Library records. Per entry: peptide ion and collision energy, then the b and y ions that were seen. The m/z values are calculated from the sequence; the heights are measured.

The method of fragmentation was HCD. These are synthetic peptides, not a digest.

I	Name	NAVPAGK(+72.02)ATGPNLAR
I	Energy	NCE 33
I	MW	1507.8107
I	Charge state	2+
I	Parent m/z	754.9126
175.119  4 y1; 186.087  22 b2; 246.156  1 y2; 285.156  25 b3; 359.240  1 y3; 382.208  1 b4;
453.246  1 b5; 528.793  1 y10(2+); 564.312  1 y11(2+); 570.336  3 y5; 612.838  25 y12(2+); 627.357  8 y6;
662.373  3 y13(2+); 710.383  1 b7; 728.405  12 y7; 781.420  1 b8; 799.442  15 y8; 999.558  4 y9;
1056.580  14 y10; 1127.617  8 y11; 1224.670  100 y12; 1323.738  1 y13
END

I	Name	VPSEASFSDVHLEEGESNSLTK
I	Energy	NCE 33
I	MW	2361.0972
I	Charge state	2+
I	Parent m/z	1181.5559
197.128  32 b2; 248.160  34 y2; 448.277  30 y4; 649.352  36 y6; 835.416  37 y8; 920.400  54 b9;
1093.501  75 y10; 1132.022  74 y21(2+); 1206.585  73 y11; 1343.644  100 y12; 1398.654  43 b13; 1442.712  36 y13
END

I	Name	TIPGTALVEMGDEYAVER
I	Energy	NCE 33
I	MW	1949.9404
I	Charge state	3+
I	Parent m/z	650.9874
175.119  68 y1; 215.139  31 b2; 304.162  18 y2; 369.213  4 b4; 403.230  26 y3; 474.267  47 y4;
541.298  6 b6; 637.330  52 y5; 654.382  5 b7; 766.373  31 y6; 881.400  32 y7; 938.421  100 y8;
1069.462  39 y9; 1198.505  43 y10; 1297.573  24 y11; 1410.657  11 y12
END

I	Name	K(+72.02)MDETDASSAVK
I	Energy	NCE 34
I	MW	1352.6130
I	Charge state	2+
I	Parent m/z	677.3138
147.113  20 y1; 246.181  6 y2; 317.218  7 y3; 332.164  21 b2; 404.250  15 y4; 432.176  2 b7(2+);
447.191  23 b3; 491.282  16 y5; 562.320  18 y6; 576.233  3 b4; 778.394  25 y8; 792.308  5 b6;
907.437  21 y9; 1022.464  100 y10; 1153.504  41 y11
END

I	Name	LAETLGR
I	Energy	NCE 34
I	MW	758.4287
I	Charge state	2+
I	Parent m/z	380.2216
175.119  37 y1; 185.128  38 b2; 232.140  20 y2; 314.171  5 b3; 345.224  10 y3; 415.219  2 b4;
446.272  68 y4; 575.315  94 y5; 646.352  100 y6
END

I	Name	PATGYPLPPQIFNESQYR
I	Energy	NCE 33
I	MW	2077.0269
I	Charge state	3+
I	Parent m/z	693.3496
169.097  20 b2; 175.119  26 y1; 270.145  17 b3; 327.166  13 b4; 338.182  9 y2; 466.241  7 y3;
472.217  12 y7(2+); 490.230  60 b5; 553.273  33 y4; 587.282  23 b6; 641.315  19 y10(2+); 682.315  17 y5;
689.841  100 y11(2+); 700.366  63 b7; 796.358  49 y6; 943.427  90 y7; 1022.531  15 b10; 1056.511  53 y8;
1135.615  4 b11; 1184.569  22 y9; 1281.622  56 y10; 1378.675  14 y11
END